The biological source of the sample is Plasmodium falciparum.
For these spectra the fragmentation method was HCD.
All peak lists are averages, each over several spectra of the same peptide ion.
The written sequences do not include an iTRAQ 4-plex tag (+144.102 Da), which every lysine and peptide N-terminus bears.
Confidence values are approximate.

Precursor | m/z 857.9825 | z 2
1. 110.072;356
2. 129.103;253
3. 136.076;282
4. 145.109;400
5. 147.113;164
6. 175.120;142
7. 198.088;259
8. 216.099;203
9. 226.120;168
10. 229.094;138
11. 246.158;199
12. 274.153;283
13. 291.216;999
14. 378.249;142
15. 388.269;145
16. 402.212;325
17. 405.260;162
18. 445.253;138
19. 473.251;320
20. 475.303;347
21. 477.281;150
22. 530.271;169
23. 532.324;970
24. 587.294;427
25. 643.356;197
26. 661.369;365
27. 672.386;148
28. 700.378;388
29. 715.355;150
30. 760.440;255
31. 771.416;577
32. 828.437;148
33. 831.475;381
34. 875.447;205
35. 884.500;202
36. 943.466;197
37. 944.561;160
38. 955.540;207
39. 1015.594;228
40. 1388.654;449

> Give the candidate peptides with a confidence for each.
EAGAGGLAIAVEGPSK
P(correct): 99%

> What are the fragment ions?
145.109 (intact tag) | 246.158 (a1) | 274.153 (b1) | 291.216 (y1) | 378.249 (y2) | 402.212 (b3) | 445.253 (a4) | 473.251 (b4) | 475.303 (y3) | 530.271 (b5) | 532.324 (y4) | 587.294 (b6) | 643.356 (y5-H2O) | 661.369 (y5) | 672.386 (a7) | 700.378 (b7) | 760.440 (y6) | 771.416 (b8) | 831.475 (y7) | 884.500 (b9) | 944.561 (y8) | 955.540 (b10) | 1015.594 (y9)

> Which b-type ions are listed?
b1, b3, b4, b5, b6, b7, b8, b9 and b10.